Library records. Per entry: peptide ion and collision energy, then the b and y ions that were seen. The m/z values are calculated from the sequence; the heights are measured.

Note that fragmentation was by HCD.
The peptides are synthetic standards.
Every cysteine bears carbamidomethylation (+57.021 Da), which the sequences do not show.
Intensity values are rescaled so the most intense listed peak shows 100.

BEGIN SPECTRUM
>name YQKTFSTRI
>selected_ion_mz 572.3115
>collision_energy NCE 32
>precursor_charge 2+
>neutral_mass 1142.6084
mass/charge	Relative intensity	annotation
288.203	2	y2
292.129	34	b2
389.251	3	y3
420.224	2	b3
426.751	21	y7^2+
476.283	16	y4
490.780	3	y8^2+
506.764	3	b8^2+
521.272	6	b4
623.351	36	y5
668.340	1	b5
724.399	88	y6
852.494	100	y7
980.552	4	y8
END SPECTRUM

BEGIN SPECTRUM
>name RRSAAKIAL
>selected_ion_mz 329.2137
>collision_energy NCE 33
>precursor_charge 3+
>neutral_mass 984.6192
mass/charge	Relative intensity	annotation
132.102	26	y1
157.108	3	b2^2+
200.624	3	b3^2+
203.139	9	y2
236.143	4	b4^2+
271.662	8	b5^2+
313.210	2	b2
335.709	100	b6^2+
392.251	8	b7^2+
400.242	1	b3
427.770	5	b8^2+
471.279	2	b4
542.316	9	b5
670.411	11	b6
END SPECTRUM

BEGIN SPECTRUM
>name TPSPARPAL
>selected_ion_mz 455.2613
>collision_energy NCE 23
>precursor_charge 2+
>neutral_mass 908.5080
mass/charge	Relative intensity	annotation
132.102	3	y1
199.108	51	b2
203.139	1	y2
286.140	21	b3
300.192	6	y3
312.695	27	y6^2+
354.195	1	b7^2+
356.211	59	y7^2+
383.193	1	b4
389.714	6	b8^2+
404.737	100	y8^2+
454.230	1	b5
456.293	3	y4
527.330	12	y5
610.331	5	b6
624.383	93	y6
711.415	82	y7
778.421	2	b8
808.468	6	y8
END SPECTRUM

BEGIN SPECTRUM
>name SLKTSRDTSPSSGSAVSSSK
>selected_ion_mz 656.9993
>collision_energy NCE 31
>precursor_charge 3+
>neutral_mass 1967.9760
mass/charge	Relative intensity	annotation
147.113	5	y1
201.123	16	b2
234.145	9	y2
321.177	7	y3
329.218	3	b3
394.717	5	b7^2+
408.209	15	y4
430.266	5	b4
445.241	8	b8^2+
488.757	23	b9^2+
497.246	69	y11^2+
507.277	8	y5
537.283	7	b10^2+
540.762	4	y12^2+
578.314	9	y6
580.799	13	b11^2+
624.315	7	b12^2+
648.799	7	y14^2+
652.826	3	b13^2+
665.346	11	y7
696.342	5	b14^2+
722.368	24	y8
726.850	5	y15^2+
731.860	12	b15^2+
770.366	21	y16^2+
781.394	4	b16^2+
809.400	27	y9
820.890	100	y17^2+
824.910	3	b17^2+
884.937	73	y18^2+
896.432	24	y10
976.506	27	b9
993.485	24	y11
1080.517	4	y12
1181.564	3	y13
END SPECTRUM

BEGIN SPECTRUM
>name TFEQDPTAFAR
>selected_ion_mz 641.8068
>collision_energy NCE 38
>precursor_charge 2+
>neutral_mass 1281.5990
mass/charge	Relative intensity	annotation
175.119	10	y1
246.156	4	y2
249.123	23	b2
331.685	3	y6^2+
378.166	3	b3
393.224	6	y3
464.262	6	y4
565.309	5	y5
662.362	100	y6
777.389	11	y7
905.448	10	y8
1034.490	14	y9
1181.559	1	y10
END SPECTRUM

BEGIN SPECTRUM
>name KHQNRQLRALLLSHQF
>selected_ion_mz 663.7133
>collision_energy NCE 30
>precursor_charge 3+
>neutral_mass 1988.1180
mass/charge	Relative intensity	annotation
166.086	34	y1
294.145	14	y2
431.204	5	y3
518.236	3	y4
531.307	4	b8^2+
599.359	14	y10^2+
631.320	3	y5
679.910	9	b11^2+
736.452	23	b12^2+
779.968	62	b13^2+
848.497	100	b14^2+
END SPECTRUM